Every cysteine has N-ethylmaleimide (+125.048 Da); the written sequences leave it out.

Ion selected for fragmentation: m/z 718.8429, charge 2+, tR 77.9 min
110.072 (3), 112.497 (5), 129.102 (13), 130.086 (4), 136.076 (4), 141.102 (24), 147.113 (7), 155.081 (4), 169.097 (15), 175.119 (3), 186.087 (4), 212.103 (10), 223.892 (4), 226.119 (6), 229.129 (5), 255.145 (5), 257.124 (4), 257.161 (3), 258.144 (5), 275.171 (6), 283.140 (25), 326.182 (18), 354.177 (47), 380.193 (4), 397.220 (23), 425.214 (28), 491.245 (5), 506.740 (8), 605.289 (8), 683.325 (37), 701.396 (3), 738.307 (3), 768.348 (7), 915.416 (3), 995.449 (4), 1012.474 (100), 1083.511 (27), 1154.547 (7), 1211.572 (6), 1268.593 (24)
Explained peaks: y1 = 147.113; y2 = 275.171; y4 = 491.245; y5 = 605.289; y6 = 768.348; y7 = 915.416; y8 = 1012.474; y8++ = 506.740; y9 = 1083.511; y10 = 1154.547; y11 = 1211.572; y12 = 1268.593; y13++ = 683.325; b2 = 169.097; b3 = 226.119; b4 = 283.140; b5 = 354.177; b6 = 425.214; y1-H2O = 129.102; y1-NH3 = 130.086; y2-H2O = 257.161; y2-NH3 = 258.144; y8-NH3 = 995.449; a2 = 141.102; a4 = 255.145; a5 = 326.182; a6 = 397.220; internal PG = 155.081; internal GGA = 186.087; internal PGG = 212.103; internal GGAA = 257.124; internal PFYNSE = 738.307; immonium Y = 136.076
Peptide: APGGAAPFYNSEQK (confident)
Modified residues: none
Theoretical neutral mass: 1435.6732 Da
Precursor error: -1.4 ppm
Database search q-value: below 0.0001
Protein: THO complex subunit 2 (tho2, E2QCS8)
Protein's organism: Drosophila melanogaster
Neutral mass: 1435.671 Da
Residues whose order the peaks leave open: S11-E12

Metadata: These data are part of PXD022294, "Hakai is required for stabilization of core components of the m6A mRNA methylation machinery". The biological material was derived from Drosophila melanogaster. enzyme=trypsin. How were the spectra acquired? On Q Exactive Plus, using HCD.